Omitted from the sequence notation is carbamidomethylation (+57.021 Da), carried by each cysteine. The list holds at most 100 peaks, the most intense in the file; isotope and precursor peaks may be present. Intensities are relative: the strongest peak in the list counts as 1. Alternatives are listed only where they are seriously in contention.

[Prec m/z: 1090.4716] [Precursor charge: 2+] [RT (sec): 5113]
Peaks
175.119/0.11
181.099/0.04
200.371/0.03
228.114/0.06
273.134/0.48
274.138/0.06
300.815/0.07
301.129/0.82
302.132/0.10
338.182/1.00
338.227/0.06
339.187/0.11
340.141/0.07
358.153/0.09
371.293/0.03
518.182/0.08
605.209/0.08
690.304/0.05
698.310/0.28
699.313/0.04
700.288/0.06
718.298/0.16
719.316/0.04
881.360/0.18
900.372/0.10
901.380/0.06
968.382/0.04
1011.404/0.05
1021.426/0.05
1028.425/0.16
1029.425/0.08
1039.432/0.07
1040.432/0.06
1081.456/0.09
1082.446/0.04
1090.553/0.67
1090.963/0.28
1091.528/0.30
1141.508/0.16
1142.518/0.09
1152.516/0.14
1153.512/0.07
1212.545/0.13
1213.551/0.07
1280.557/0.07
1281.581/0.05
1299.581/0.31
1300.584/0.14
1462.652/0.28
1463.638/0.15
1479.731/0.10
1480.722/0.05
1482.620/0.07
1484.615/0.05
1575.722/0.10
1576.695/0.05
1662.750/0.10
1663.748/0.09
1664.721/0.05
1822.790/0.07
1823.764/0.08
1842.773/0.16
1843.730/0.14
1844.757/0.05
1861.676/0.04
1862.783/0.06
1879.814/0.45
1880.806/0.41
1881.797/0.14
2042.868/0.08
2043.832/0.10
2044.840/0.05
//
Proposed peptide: HYGCSLYSAIQSDTSGDYR [99%]
Formula: C92H134N26O34S
Intensity explained: 75%
Backbone bonds with an ion: 14 of 18
Protein match: Annexin A3 (Anxa3, P14669)
Location: 295-313
Protein's organism: Rattus norvegicus
Measured neutral mass: 2178.929 Da
Residues whose order the peaks leave open: S12-D13, T14-D17
Interpreted peaks:
175.119,y1
273.134,a2
274.138,a2 isotope
301.129,b2
302.132,b2 isotope
338.182,y2
339.187,y2 isotope
340.141,b3-H2O
358.153,b3
518.182,b4
605.209,b5
690.304,a6
698.310,y6
699.313,y6 isotope
700.288,b6-H2O
718.298,b6
881.360,b7
900.372,y8
901.380,y8 isotope
968.382,b8
1011.404,y9-NH3
1021.426,b9-H2O
1028.425,y9
1029.425,y9 isotope
1039.432,b9
1040.432,b9 isotope
1081.456,precursor-H2O^2
1141.508,y10
1142.518,y10 isotope
1152.516,b10
1153.512,b10 isotope
1212.545,y11
1213.551,y11 isotope
1280.557,b11
1281.581,y12-H2O
1299.581,y12
1300.584,y12 isotope
1462.652,y13
1482.620,b13
1575.722,y14
1662.750,y15
1663.748,y15 isotope
1822.790,y16
1842.773,b17
1862.783,y17-NH3
1879.814,y17
1880.806,y17 isotope
1881.797,y17 2nd isotope
2042.868,y18

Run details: Sample origin: Rattus norvegicus. Sample conditions: strain: Sprague-Dawley; material: liver; treatment: disulfiram; dose: 100 mg/kg body weight; medium: standard diet; time: 12 weeks. Cleaved with trypsin. Acquired on Q Exactive with HCD.